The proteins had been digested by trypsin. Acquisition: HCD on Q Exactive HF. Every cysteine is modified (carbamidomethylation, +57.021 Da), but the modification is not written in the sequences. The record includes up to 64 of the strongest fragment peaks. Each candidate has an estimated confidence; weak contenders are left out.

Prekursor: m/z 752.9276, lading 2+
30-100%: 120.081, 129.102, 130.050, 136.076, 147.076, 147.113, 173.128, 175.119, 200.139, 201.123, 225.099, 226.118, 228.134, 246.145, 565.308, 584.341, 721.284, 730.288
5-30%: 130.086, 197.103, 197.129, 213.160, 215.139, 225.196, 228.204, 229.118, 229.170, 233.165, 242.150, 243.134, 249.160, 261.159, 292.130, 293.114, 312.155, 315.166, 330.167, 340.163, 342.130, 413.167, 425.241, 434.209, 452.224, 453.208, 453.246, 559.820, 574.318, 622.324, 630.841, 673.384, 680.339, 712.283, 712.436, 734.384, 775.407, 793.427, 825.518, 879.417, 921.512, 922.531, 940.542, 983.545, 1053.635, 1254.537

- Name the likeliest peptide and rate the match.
  NISHLDLKPQNIL
Chance of being right: 99%

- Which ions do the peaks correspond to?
  200.139: a2, 228.134: b2, 315.166: b3, 340.163: PQN internal, 434.209: b4-H2O, 452.224: b4, 453.208: SHLD internal, 453.246: PQNI internal, 565.308: b5, 584.341: y5, 622.324: b11-NH3(2+), 630.841: b11(2+), 680.339: b6, 712.436: y6, 775.407: b7-H2O, 793.427: b7, 825.518: y7, 921.512: b8, 922.531: y8-H2O, 940.542: y8, 1053.635: y9

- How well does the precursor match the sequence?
  The error is -0.2 ppm relative to the theoretical m/z of 752.9277.

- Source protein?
  Serine/threonine-protein kinase ULK3 (ULK3, Q6PHR2), residues 132 to 144.

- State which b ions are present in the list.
  b2, b3, b4, b5, b6, b7, b8 and b11.